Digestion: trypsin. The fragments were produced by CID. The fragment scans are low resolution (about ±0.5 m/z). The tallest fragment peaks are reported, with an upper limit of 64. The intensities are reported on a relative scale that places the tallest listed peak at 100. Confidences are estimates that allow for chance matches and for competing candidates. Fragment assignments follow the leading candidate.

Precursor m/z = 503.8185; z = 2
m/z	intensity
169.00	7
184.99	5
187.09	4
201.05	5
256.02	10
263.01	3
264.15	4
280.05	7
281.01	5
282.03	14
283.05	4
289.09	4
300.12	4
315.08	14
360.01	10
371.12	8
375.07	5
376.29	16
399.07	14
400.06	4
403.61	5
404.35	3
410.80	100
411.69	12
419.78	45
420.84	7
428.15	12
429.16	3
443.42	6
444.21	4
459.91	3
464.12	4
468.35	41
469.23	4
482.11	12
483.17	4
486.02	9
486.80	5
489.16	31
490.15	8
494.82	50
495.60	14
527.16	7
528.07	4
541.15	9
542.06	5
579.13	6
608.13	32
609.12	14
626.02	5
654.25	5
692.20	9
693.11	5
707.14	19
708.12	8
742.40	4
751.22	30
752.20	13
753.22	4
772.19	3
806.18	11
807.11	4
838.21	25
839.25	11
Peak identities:
b2: 169.00
y2-NH3: 201.05
b3: 256.02
y3: 315.08
y7++: 376.29
y8-H2O++: 410.80
y8++: 419.78
y4: 428.15
y4 iso1: 429.16
y9++: 468.35
prec-H2O++: 494.82
y5: 541.15
b6: 579.13
y6: 654.25
b7: 692.20
b7 iso1: 693.11
y7: 751.22
y7 iso1: 752.20
y8: 838.21
y8 iso1: 839.25
Match: APSPLLLPAK
Chance of being right: 99%
Mods: none
Chemical formula: C48H83N11O12
Theoretical neutral mass: 1005.6223 Da
Precursor error: +0.2 ppm
Share of listed intensity explained: 55%
Bond coverage: 7 of 9